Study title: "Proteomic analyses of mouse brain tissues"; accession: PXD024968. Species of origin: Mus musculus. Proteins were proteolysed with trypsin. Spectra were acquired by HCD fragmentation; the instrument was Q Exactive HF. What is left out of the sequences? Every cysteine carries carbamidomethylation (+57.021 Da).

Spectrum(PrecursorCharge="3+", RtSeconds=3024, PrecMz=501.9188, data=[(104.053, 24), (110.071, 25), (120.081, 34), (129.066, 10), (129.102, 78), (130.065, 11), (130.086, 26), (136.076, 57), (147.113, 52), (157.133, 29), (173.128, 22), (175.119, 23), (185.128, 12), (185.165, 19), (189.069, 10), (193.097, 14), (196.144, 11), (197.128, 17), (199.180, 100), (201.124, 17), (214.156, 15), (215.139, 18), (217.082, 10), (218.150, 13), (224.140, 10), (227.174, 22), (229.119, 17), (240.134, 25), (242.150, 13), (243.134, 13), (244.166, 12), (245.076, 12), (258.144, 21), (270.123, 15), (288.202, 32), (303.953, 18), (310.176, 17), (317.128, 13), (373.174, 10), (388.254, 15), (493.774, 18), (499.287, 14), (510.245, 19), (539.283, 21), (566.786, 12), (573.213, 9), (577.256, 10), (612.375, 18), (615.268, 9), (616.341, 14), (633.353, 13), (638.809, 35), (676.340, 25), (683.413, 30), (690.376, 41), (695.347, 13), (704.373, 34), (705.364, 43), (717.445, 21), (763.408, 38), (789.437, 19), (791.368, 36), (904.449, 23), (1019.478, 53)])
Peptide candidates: {"IEDEQALGMQ[Deamidated]LQK": "50%", "IEDEQALGMQLQK picked at isotope +1": "15%", "IEDEQ[Deamidated]ALGMQLQK": "5%"}
Peak annotations (top candidate): imm. M 104.053 | y1-H2O 129.102 | y1-NH3 130.086 | y1 147.113 | a2 215.139 | b2 243.134 | y2-NH3 258.144 | y3 388.254 | y4-H2O 499.287 | b5 615.268 | y6 705.364